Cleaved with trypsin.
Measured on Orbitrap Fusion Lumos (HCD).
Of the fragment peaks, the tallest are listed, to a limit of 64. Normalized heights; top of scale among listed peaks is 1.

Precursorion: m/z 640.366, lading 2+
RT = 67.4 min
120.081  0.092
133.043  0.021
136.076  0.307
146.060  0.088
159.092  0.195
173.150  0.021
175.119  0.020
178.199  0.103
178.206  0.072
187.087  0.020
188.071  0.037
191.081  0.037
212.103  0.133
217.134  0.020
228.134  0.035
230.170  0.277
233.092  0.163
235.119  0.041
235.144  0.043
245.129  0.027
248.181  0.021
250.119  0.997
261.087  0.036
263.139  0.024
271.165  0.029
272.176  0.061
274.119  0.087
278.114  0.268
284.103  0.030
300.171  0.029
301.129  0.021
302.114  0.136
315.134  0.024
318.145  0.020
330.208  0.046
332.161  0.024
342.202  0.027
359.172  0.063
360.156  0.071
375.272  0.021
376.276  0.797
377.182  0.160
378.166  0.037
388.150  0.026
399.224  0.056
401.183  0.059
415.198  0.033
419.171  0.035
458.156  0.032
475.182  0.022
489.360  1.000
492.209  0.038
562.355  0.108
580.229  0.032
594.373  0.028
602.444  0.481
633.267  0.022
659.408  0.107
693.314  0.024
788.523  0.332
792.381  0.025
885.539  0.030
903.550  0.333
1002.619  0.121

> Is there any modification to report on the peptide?
Yes, the following: a TMT 6/10/11-plex tag on K8.

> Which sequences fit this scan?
{"NYVDWILK(tmt)": "near certain, 99%"}

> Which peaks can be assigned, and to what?
489.360 = y2, 250.119 = a2, 376.276 = y1, 602.444 = y3, 903.550 = y5, 788.523 = y4, 136.076 = Imm-Y, 230.170 = whole tag, 278.114 = b2, 159.092 = Imm-W, 377.182 = b3, 302.114 = int. DW, 1002.619 = y6, 274.119 = int. DW-CO, 360.156 = b3-NH3, 359.172 = b3-H2O, 272.176 = int. WI-CO, 401.183 = int. VDW, 235.144 = int. YV-CO, 492.209 = b4, 378.166 = int. YVD, 261.087 = b2-NH3, 415.198 = int. DWI, 885.539 = y5-H2O, 300.171 = int. WI, 263.139 = int. YV, 475.182 = b4-NH3

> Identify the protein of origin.
Complement C1s-1 subcomponent (C1s2, Q8CFG8), residues 670 to 677; number of other genes with the same peptide: 1.